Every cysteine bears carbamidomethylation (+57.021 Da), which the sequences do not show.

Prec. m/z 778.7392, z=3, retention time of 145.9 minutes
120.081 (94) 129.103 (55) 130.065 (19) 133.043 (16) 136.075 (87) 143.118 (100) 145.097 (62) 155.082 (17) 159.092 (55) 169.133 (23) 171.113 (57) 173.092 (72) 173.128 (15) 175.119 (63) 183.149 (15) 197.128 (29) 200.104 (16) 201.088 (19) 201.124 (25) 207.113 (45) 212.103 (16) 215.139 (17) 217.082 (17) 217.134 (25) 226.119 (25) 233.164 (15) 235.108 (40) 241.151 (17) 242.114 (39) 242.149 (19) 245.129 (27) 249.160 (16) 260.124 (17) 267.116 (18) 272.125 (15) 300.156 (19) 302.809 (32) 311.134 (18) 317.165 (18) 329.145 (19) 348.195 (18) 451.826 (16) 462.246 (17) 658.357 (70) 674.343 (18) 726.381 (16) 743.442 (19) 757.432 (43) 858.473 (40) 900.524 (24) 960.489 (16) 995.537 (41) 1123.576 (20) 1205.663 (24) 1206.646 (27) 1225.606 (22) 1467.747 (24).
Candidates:
#1 TASFLYALGWTQHTVGAQNIR [90%]
Modified residues: none
Formula: C106H160N30O30
Theoretical neutral mass: 2333.1917 Da
Matched intensity: 59%
Bonds covered: 8 of 20
Protein: Formate dehydrogenase-O, major subunit (fdoG, B4F0S4)
Taxon: Proteus mirabilis
Measured neutral mass: 2333.196 Da
Residues whose order the peaks leave open: T1-A2, F4-L8, G9-Q12, G16-I20
What each peak is: 175.119 [y1 +R], 658.357 [y6], 757.432 [y7 +V], 858.473 [y8 +T], 995.537 [y9 +H], 1467.747 [y13], 173.092 [b2 +TA], 260.124 [b3 +S], 155.082 [b2-H2O], 242.114 [b3-H2O], 145.097 [a2], 143.118 [LG-CO internal], 171.113 [LG internal], 173.128 [TV-CO internal], 200.104 [AQ internal], 201.124 [TV internal], 207.113 [SF-CO internal], 235.108 [SF internal], 242.149 [ALG internal], 120.081 [F immonium], 136.075 [Y immonium], 159.092 [W immonium]

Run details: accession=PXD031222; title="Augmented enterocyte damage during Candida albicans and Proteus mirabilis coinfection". The study covers Candida albicans and Proteus mirabilis HI4320. Recorded for this sample: strain: HI4320; medium: KBM cell culture medium; treatment: none (unconditioned medium); time: 5 h. The enzyme used for digestion was trypsin. The mass spectrometer was Q Exactive HF.